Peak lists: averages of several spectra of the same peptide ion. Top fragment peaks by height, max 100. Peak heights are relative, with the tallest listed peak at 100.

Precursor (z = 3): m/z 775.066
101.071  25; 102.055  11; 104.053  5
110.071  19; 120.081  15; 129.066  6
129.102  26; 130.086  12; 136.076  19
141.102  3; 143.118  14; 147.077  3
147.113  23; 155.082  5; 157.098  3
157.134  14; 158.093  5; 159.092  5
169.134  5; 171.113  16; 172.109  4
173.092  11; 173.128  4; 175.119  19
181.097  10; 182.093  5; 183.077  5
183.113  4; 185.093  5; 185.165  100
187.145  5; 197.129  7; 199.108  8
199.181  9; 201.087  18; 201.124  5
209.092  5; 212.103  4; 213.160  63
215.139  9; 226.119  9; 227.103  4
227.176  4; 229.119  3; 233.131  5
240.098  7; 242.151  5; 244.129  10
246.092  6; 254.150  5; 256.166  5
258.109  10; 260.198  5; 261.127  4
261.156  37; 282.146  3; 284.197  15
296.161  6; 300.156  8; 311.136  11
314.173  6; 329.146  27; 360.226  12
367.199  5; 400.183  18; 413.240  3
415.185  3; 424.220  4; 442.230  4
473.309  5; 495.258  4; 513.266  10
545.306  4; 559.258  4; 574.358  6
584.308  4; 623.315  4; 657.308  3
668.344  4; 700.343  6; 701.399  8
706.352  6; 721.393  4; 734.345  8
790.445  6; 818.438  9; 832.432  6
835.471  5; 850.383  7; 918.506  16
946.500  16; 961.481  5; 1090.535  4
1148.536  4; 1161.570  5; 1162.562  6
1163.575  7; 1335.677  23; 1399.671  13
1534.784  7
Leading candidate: VLAEQALAQPTTDELM(ox)TLVNK plus a sodium ion in place of a proton (+21.982 Da), site not determined (99%)
Source protein: Phosphoenolpyruvate-protein phosphotransferase (ptsI, P08839); Position in protein: 547-567
Peak labels:
101.071,Imm-Q
102.055,Imm-E
104.053,Imm-M
129.102,y1-H2O
130.086,y1-NH3
147.113,y1
185.165,a2
213.160,b2
244.129,y2-NH3
256.166,int(ALA)
261.156,y2
282.146,int(PTT-H2O)
284.197,b3
300.156,int(PTT)
360.226,y3
415.185,int(PTTD)
473.309,y4
574.358,y5
657.308,int(PTTDEL)
721.393,y6
790.445,a8
818.438,b8
918.506,a9
946.500,b9
1162.562,y10-NH3
1163.575,y10-NH3 13C

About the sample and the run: Taxonomy: Escherichia coli. Ion dissociation was performed by HCD.